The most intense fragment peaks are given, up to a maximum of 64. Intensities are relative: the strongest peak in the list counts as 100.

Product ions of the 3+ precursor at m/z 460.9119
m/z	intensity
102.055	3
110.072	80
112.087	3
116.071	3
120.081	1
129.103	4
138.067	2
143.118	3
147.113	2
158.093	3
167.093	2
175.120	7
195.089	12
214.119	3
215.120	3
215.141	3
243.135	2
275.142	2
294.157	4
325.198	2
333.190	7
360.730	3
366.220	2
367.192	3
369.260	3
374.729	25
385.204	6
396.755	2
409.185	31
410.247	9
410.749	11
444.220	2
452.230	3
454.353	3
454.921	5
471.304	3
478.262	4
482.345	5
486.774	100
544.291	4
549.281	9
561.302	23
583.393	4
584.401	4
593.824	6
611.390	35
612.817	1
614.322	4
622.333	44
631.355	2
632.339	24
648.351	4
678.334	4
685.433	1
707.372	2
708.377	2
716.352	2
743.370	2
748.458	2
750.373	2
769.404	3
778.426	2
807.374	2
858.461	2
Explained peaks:
486.774 y9++
110.072 imm. H
622.333 y12++
409.185 b4
195.089 b2
549.281 y5
175.120 y1
593.824 y11++
478.262 y9-NH3++
544.291 y10++
648.351 y6
294.157 b3
367.192 b7++
158.093 y1-NH3
452.230 y4
112.087 imm. R-NH3
167.093 a2
275.142 y5++
325.198 int. PAR
858.461 y8-NH3
716.352 b7-NH3
Suggested sequence: HGVDPARVPGYGR
Certainty: 99%
Elemental formula: C60H93N21O17 | Calculated monoisotopic mass: 1379.7058 Da | Precursor mass error: +5.8 ppm | Share of listed intensity explained: 58% | Cleavages seen: 8 of 12 | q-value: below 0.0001 | From protein: DNA-binding domain, excisionase family (DVU_3193, Q725M0) | Species: Nitratidesulfovibrio vulgaris | Measured neutral mass: 1379.714 Da

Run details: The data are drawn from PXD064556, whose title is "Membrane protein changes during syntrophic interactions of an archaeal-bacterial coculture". Species listed for the study: Nitratidesulfovibrio vulgaris str. Hildenborough and Methanococcus maripaludis S2. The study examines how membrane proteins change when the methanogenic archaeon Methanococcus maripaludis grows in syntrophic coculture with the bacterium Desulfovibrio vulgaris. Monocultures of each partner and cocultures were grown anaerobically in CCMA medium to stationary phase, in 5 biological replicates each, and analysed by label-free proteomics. The sample: material: whole cells; medium: CCMA medium, anaerobic, 37 °C; time: stationary phase. Digestion: trypsin. Spectra from Orbitrap Exploris 480, fragmentation method HCD.